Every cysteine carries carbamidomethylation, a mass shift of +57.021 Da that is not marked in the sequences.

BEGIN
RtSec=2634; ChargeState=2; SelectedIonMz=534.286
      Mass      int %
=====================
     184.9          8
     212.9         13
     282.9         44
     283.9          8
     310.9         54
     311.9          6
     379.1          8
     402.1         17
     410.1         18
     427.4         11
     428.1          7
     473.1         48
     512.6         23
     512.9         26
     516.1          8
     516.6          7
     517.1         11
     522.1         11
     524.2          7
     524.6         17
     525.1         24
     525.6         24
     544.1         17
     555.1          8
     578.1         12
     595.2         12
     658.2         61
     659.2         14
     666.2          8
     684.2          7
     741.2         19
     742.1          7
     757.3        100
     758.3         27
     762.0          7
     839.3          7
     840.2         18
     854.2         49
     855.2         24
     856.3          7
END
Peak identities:
  402.1 y3 +LNR
  473.1 y4 +A
  544.1 y5 +A
  658.2 y6 +N
  757.3 y7 +V
  379.1 y7^2
  310.9 b2 +YF
  410.1 b3 +V
  524.2 b4 +N
  595.2 b5 +A
  666.2 b6 +A
  578.1 b5-NH3
  282.9 a2
  525.1 p-H2O^2
  659.2 y6 isotope
  758.3 y7 isotope
Best candidate: YFVNAALNR (near certain, 99%)
Modifications: none
Elemental formula: C49H74N14O13
Monoisotopic mass: 1066.5560 Da
Bond coverage: 5 of 8
Precursor neutral mass: 1066.557 Da

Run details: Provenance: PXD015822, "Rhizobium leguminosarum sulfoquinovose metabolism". The biological material was derived from Rhizobium cf. leguminosarum. The study examines how Rhizobium leguminosarum metabolises sulfoquinovose by comparing whole-cell proteomes of cultures grown with and without sulfoquinovose. Five biological replicates per growth condition were analysed by label-free quantification. The sample: material: whole cell lysate; treatment: sulfoquinovose. The peptides result from digestion with trypsin. Instrument and fragmentation method: LTQ Orbitrap Elite, CID. Fragment tolerance: 0.5 m/z.